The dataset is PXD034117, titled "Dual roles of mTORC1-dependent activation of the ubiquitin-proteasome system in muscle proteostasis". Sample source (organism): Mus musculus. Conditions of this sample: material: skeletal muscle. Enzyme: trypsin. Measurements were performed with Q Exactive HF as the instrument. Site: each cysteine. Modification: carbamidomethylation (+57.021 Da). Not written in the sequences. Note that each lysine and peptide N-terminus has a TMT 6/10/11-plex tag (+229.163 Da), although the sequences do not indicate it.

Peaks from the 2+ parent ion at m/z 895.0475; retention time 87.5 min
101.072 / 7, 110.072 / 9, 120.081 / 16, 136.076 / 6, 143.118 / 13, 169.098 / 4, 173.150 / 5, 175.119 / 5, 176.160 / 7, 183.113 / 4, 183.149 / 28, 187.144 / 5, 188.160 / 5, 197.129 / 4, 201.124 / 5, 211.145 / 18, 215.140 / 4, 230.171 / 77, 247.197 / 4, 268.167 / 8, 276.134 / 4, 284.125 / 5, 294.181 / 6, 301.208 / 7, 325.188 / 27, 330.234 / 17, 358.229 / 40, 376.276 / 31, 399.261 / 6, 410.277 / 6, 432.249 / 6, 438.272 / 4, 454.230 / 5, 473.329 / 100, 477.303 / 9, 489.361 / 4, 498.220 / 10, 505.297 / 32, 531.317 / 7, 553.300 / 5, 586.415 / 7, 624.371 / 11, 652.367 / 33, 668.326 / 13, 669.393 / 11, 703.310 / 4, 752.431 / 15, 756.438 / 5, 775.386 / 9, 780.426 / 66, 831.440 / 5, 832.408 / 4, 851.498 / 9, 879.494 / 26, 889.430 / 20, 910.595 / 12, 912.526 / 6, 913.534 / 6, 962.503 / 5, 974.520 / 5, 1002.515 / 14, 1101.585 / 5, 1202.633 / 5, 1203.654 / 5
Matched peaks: y1 +K (376.276); y2 +P (473.329); y3 +I (586.415); y6 +PLN (910.595); b1 +Q (358.229); b2 +F (505.297); b3 +F (652.367); b4 +Q (780.426); b5 +V (879.494); a1 (330.234); a2 (477.303); a3 (624.371); a4 (752.431); a5 (851.498); internal PL-CO (183.149); internal VP (197.129); internal PL (211.145); internal FQ (276.134); internal QVP (325.188); internal QVPL (438.272); Imm-Q (101.072); Imm-F (120.081); tag ion (230.171)
Possible peptides:
#1 QFFQVPLNIPK [99%]
Mods: only the fixed ones; Elemental formula: C81[13C]8H139N17[15N]2O19; Precursor mass error: +5.6 ppm; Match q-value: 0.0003; Source protein: Glutathione S-transferase kappa 1 (Gstk1, Q9DCM2); Location: 75-85; Order not shown by the fragments: P6-N8